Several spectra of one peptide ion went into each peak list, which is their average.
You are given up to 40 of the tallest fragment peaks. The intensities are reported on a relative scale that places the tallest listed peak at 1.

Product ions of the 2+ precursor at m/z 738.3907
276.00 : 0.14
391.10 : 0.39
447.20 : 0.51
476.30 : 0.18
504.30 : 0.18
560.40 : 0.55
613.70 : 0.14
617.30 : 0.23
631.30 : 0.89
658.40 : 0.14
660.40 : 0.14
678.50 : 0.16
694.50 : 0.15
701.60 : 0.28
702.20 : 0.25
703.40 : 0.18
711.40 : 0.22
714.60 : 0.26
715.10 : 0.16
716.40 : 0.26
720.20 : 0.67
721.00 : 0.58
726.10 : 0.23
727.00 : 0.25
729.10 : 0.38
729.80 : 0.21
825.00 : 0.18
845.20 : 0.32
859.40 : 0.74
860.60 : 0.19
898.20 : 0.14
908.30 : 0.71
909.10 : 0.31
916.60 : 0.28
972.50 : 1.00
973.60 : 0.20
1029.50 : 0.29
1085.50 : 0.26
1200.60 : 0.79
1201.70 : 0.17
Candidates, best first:
1. FQDILDIAINEGK (confidence 99%)
Modified residues: none; Explained intensity: 53%; Bonds covered: 7 of 12; Protein's organism: Schizosaccharomyces pombe
Fragment assignments: 447.20 y4, 560.40 y5, 631.30 y6, 859.40 y8, 972.50 y9, 1085.50 y10, 1200.60 y11, 276.00 b2, 391.10 b3, 504.30 b4, 617.30 b5, 1029.50 b9, 476.30 a4, 729.10 precursor-H2O++, 860.60 y8 isotope, 973.60 y9 isotope, 1201.70 y11 isotope

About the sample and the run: organism=Schizosaccharomyces pombe. MS2 fragmentation method: CID. Fragment m/z values are accurate only to about 0.5.